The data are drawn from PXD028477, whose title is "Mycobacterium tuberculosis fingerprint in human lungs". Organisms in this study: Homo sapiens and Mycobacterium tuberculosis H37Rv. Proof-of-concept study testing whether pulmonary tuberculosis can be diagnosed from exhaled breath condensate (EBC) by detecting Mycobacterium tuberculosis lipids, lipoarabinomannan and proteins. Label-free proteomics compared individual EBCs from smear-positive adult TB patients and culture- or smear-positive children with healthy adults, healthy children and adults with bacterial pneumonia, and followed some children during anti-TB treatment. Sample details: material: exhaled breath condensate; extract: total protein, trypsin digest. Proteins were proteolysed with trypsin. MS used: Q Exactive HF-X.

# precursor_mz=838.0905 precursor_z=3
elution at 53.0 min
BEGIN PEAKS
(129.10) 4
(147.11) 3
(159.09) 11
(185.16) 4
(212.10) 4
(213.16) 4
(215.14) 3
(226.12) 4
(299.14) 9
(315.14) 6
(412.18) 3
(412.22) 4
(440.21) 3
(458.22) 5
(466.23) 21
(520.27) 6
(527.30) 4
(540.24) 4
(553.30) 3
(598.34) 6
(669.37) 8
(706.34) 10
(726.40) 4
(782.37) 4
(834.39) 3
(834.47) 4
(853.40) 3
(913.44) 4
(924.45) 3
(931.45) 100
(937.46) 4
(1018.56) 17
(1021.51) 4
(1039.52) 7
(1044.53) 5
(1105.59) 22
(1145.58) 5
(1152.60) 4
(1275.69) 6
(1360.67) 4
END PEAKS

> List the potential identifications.
VLWQAAGPDTISGATIPQGEQSTGK, probability 99%

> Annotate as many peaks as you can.
931.45 y9
466.23 y9^2+
159.09 imm(W)
706.34 y7
669.37 b6
1039.52 b10
315.14 int(WQ)
598.34 b5
520.27 y5
1044.53 y10
1145.58 y11
913.44 y9-H2O
726.40 b7
226.12 int(PQ)
1021.51 b10-H2O
540.24 int(PQGEQ)
185.16 a2
129.10 y1-H2O
213.16 b2
527.30 b4
1152.60 b11
1360.67 y14
834.39 y8
215.14 int(TI)
412.18 int(PQGE)
147.11 y1